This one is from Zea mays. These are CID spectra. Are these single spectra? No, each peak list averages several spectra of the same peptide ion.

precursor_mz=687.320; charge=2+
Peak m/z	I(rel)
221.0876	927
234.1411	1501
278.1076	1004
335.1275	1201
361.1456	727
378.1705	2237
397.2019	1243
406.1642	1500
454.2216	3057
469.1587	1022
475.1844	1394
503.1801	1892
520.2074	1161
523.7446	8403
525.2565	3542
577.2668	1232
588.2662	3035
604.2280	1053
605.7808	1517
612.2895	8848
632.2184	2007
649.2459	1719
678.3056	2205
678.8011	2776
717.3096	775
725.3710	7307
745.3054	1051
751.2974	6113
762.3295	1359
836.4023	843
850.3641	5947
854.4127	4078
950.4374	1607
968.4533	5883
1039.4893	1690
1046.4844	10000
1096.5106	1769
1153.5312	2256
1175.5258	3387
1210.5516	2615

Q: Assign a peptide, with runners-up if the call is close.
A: YGGGANELSAGYSK
Confidence in the match: high
Other candidates: -

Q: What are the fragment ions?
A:
234.1411	y2 +SK
397.2019	y3 +Y
454.2216	y4 +G
525.2565	y5 +A
612.2895	y6 +S
725.3710	y7 +L
854.4127	y8 +E
968.4533	y9 +N
1039.4893	y10 +A
1096.5106	y11 +G
1153.5312	y12 +G
577.2668	y12(2+)
1210.5516	y13 +G
605.7808	y13(2+)
221.0876	b2 +YG
278.1076	b3 +G
335.1275	b4 +G
406.1642	b5 +A
520.2074	b6 +N
649.2459	b7 +E
762.3295	b8 +L
836.4023	y8-H2O
950.4374	y9-H2O
503.1801	b6-NH3
632.2184	b7-NH3
745.3054	b8-NH3
378.1705	a5
678.3056	prec-H2O(2+)
678.8011	prec-NH3(2+)

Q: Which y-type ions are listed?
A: y2, y3, y4, y5, y6, y7, y8, y9, y10, y11, y12 and y13.